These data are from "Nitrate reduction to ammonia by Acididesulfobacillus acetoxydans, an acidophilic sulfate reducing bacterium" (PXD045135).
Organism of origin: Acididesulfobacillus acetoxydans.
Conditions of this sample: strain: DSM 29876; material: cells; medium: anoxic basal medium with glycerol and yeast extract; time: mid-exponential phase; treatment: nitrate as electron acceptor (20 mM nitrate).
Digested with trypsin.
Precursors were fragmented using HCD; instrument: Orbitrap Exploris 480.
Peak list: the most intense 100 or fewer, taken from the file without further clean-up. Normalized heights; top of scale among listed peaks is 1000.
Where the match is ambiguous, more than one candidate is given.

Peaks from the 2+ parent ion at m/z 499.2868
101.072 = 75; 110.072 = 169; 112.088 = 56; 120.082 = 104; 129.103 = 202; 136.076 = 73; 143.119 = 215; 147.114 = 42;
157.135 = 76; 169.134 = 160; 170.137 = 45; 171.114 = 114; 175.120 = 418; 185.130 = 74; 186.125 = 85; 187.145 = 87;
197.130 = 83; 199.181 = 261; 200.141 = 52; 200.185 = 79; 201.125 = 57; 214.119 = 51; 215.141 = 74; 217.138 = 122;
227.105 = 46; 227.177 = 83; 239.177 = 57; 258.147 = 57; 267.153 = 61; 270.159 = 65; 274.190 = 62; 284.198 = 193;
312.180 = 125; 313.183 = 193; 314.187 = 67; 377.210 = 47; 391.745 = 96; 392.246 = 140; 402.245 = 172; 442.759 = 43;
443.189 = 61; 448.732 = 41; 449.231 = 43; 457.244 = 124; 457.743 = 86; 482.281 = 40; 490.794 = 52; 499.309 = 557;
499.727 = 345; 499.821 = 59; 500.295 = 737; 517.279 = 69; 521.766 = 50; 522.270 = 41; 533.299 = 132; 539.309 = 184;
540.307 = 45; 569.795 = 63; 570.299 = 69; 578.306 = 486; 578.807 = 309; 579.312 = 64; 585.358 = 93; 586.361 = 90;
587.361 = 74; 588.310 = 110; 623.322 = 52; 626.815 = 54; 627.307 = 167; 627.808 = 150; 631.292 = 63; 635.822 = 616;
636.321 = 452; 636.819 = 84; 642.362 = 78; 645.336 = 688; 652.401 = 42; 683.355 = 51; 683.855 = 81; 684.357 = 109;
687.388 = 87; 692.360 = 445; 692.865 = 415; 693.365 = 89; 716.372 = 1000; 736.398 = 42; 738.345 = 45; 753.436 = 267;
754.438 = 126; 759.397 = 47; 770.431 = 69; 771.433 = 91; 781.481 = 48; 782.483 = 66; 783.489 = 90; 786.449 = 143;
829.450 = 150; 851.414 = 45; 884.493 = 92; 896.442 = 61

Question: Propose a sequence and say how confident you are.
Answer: LMTIHNLR
Confidence: very strong

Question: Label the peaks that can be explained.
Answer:
175.12 → y1
402.25 → y3
539.31 → y4
270.16 → y4(2+)
652.40 → y5
753.44 → y6
884.49 → y7
736.40 → y6-NH3
578.31 → b5-H2O
692.36 → b6-H2O
217.14 → a2
110.07 → imm(H)
112.09 → imm(R-NH3)
540.31 → y4 iso1
579.31 → b5-H2O iso1
693.37 → b6-H2O iso1
754.44 → y6 iso1
Further peaks fit a co-eluting peptide: GLIAGADVQR (2+, m/z 500.29): b2 171.11, b3 284.20, y4 517.28, y5 588.31, y6 645.34, y7 716.37